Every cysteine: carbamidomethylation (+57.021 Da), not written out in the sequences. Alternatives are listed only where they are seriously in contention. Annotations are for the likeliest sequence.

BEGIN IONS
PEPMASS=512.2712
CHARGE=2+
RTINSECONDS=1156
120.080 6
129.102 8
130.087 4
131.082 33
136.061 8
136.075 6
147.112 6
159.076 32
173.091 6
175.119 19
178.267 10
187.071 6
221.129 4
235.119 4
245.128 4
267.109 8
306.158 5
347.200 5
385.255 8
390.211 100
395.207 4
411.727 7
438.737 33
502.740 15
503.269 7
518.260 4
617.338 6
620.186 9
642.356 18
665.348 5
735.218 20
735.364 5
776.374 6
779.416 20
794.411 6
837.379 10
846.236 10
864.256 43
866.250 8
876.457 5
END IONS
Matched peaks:
imm. F	120.080
y(1)	175.119
internal PH	235.119
b(2)	245.128
internal HE	267.109
y(3)	385.255
y(6)^2	390.211
y(7)^2	438.737
precursor-H2O^2	503.269
y(5)	642.356
y(6)	779.416
Ranking: {"FPHEQPLR": "99%"}
Monoisotopic mass: 1022.5298 Da; Mass error: -1.9 ppm; Share of listed intensity explained: 43%; Cleavages seen: 5 of 7; Precursor neutral mass: 1022.528 Da

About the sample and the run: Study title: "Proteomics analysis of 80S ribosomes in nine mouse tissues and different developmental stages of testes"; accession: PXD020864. Sampled organism(s): Mus musculus. 80S monosomes isolated; proteins extracted in urea buffer, trypsin digested, desalted on tC18 Sep-Pak; nanoLC (Easy-nLC 1200, PepMap C18 trap and 25 cm analytical column) coupled to Orbitrap Fusion Lumos. Recorded for this sample: material: liver; time: adult; extract: 80S ribosome (monosome) proteins. Digestion: trypsin. These are HCD spectra acquired on Orbitrap Fusion Lumos.